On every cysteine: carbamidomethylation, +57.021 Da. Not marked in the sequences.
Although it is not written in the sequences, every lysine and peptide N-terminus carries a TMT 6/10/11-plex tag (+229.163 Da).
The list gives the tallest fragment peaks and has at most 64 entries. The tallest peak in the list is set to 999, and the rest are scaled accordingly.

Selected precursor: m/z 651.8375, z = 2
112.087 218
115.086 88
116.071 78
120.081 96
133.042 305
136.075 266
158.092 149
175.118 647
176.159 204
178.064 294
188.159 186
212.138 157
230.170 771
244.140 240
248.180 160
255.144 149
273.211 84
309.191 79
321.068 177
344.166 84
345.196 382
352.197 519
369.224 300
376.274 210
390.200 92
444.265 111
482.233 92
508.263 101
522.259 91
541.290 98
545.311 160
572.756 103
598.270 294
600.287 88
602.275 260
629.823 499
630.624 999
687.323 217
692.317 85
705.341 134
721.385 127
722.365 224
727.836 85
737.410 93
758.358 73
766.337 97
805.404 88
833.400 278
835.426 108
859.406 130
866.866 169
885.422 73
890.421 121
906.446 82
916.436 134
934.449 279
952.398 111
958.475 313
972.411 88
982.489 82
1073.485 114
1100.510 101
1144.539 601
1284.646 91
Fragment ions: 175.118 -> y1+ +R; 369.224 -> y3+ +PP; 758.358 -> y6+ +CQT; 859.406 -> y7+ +T; 958.475 -> y8+ +V; 345.196 -> b1+ +D; 444.265 -> b2+ +V; 545.311 -> b3+ +T; 705.341 -> b4+ +C; 833.400 -> b5+ +Q; 934.449 -> b6+ +T; 158.092 -> y1-NH3+; 255.144 -> y2-NH3+; 352.197 -> y3-NH3+; 916.436 -> b6-H2O+; 805.404 -> a5+; 112.087 -> R-NH3 immonium; 133.042 -> C(cam) immonium; 230.170 -> intact tag
Peptide call: DVTCQTPPR
Estimated confidence: secure
PTMs: only the fixed ones; Chemical formula: C51[13C]4H92N15[15N]O18S; Calculated monoisotopic mass: 1301.6601 Da; Precursor error: +0.3 ppm; Bond coverage: 7 of 8; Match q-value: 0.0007; From protein: Ig-like domain-containing protein (NEMVEDRAFT_v1g247910, A7SXA1); Residues: 312-320; Protein's organism: Nematostella vectensis; Observed mass: 1301.660 Da; Stretches of unproven order: none

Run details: This sample is of Nematostella vectensis origin. Experimental condition: material: decellularized mesoglea (extracellular matrix). Proteins were cut into peptides with trypsin. Acquired on Q Exactive.